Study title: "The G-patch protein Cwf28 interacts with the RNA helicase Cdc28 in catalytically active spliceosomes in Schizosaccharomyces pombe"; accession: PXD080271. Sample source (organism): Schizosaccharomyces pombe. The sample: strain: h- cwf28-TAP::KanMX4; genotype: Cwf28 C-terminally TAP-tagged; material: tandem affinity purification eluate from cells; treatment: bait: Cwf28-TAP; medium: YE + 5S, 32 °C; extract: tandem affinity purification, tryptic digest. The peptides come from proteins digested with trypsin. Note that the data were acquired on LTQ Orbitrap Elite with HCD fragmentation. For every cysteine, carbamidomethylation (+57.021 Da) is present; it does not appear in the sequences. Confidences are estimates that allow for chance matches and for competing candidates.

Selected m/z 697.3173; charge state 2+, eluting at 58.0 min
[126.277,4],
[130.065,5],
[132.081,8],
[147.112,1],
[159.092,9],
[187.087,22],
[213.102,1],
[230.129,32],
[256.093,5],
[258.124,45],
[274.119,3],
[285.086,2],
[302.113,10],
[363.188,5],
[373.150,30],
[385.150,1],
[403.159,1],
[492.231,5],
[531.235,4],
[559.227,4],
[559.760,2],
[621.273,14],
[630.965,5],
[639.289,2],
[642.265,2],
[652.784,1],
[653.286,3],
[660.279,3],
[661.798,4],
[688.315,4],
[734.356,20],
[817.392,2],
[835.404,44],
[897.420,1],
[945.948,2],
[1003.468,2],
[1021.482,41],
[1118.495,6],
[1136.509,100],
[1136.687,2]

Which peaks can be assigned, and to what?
{"1136.509": "y9", "258.124": "b2", "835.404": "y7", "1021.482": "y8", "230.129": "a2", "373.150": "b3", "734.356": "y6", "621.273": "y5", "302.113": "int WD", "159.092": "Imm-W", "492.231": "y4", "363.188": "y3", "688.315": "p-H2O++", "661.798": "y10++", "559.227": "b4", "531.235": "a4", "653.286": "y10-NH3++", "660.279": "b5", "274.119": "int WD-CO", "642.265": "b5-H2O", "1003.468": "y8-H2O", "817.392": "y7-H2O", "147.112": "y1", "385.150": "int DWT-H2O", "403.159": "int DWT"}

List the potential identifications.
AWDWTIEESEK
Match confidence: 0.99